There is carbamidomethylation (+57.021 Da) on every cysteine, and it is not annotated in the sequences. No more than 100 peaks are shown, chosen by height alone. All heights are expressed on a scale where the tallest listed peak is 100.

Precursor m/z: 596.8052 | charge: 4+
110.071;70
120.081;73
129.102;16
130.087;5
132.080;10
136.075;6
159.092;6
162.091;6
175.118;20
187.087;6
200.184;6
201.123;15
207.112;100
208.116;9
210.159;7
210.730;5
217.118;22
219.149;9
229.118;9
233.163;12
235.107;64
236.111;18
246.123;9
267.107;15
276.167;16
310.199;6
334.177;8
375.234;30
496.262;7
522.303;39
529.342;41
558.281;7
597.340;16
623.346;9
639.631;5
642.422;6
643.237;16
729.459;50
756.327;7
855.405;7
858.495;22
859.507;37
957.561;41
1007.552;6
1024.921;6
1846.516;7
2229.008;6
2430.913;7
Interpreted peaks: 110.07 H immonium; 120.08 F immonium; 175.12 y1; 267.11 b2; 276.17 y2; 375.23 y3; 522.30 y4; 623.35 y5; 643.24 b6; 756.33 b7; 855.41 b8
Candidate: HEGGFDLVHIKDALDNTFVTR
Estimated probability: 90%
Close rivals: none close
Calculated monoisotopic mass: 2383.1921 Da
Precursor error: -0.2 ppm
Share of listed intensity explained: 33%
From protein: 40S ribosomal protein S4 (DASC09_021130, A0AAV5QIW6)
Position in protein: 201-221
Precursor neutral mass: 2383.192 Da
Residues the ladder does not order: H1-E2, G3-D6, H9-N16

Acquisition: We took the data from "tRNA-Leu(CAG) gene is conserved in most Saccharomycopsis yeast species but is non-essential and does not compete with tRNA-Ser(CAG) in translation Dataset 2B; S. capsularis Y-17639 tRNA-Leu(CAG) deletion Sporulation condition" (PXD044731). Sample species: Saccharomycopsis capsularis. Recorded for this sample: strain: NRRL Y-17639; genotype: tRNA-Leu(CAG) deletion; material: cells; treatment: sporulation condition; medium: YM agar; time: 24 days at 25 °C. Enzymatic digestion was performed using trypsin. Recorded on Q Exactive. These are deconvoluted peaks, so an ion of higher charge, the precursor included, can appear at its 1+ m/z.